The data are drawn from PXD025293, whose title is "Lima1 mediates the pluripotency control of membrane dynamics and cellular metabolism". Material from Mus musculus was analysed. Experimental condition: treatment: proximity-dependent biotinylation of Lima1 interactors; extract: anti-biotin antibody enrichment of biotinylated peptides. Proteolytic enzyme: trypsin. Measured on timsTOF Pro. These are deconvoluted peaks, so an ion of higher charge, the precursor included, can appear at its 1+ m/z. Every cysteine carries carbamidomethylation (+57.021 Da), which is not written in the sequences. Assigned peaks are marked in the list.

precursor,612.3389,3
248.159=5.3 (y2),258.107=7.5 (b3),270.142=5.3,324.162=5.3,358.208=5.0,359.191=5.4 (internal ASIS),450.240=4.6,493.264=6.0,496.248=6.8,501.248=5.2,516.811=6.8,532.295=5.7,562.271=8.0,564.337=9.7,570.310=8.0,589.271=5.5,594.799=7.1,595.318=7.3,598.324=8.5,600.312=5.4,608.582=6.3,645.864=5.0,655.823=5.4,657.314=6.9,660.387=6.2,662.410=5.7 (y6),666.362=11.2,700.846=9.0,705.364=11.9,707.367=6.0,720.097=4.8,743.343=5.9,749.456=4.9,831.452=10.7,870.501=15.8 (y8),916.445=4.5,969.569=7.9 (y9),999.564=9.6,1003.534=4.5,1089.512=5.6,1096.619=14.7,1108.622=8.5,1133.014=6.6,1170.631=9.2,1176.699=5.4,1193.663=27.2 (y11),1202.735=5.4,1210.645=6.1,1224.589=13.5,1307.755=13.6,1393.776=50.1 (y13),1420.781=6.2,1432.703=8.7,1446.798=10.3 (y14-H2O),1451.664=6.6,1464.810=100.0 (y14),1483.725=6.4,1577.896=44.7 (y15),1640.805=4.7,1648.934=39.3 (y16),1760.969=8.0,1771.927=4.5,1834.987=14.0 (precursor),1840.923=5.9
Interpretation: GEALASISHVAHVTITTK
Estimated probability: 99%
Molecular formula: C80H135N23O26; Calculated monoisotopic mass: 1833.9949 Da; Error: +0.0 ppm; From protein: DNA mismatch repair protein Mlh1 (Mlh1, Q9JK91); Organism: Mus musculus; Measured neutral mass: 1833.995 Da; Residues the ladder does not order: G1-E2, S6-I7, S8-H9, A11-H12, V13-T16, T17-K18